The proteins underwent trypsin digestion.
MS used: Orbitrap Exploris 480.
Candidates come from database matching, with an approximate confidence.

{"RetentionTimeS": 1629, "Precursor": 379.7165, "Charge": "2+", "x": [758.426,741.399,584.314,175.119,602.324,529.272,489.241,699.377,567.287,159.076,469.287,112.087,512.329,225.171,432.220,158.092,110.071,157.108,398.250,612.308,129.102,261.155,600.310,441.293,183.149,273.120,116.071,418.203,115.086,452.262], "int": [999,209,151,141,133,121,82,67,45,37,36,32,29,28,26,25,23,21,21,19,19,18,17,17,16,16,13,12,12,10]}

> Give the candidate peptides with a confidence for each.
  RLAGADR, very strong, 98%

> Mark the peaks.
| m/z | ion |
|---|---|
| 112.087 | R-NH3 immonium |
| 157.108 | y1-H2O |
| 158.092 | y1-NH3 |
| 175.119 | y1 |
| 273.120 | y2-NH3 |
| 398.250 | b4 |
| 418.203 | y4 |
| 441.293 | a5 |
| 452.262 | b5-NH3 |
| 469.287 | b5 |
| 489.241 | y5 |
| 567.287 | b6-NH3 |
| 584.314 | b6 |
| 602.324 | y6 |
| 758.426 | precursor |

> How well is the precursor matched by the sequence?
The error is -1.4 ppm, given a calculated m/z of 379.7170.

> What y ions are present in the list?
y1, y4, y5 and y6.

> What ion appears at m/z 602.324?
m/z 602.324 is y6: the last 6 residues (LAGADR), charge 1+.

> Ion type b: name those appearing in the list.
b4, b5 and b6.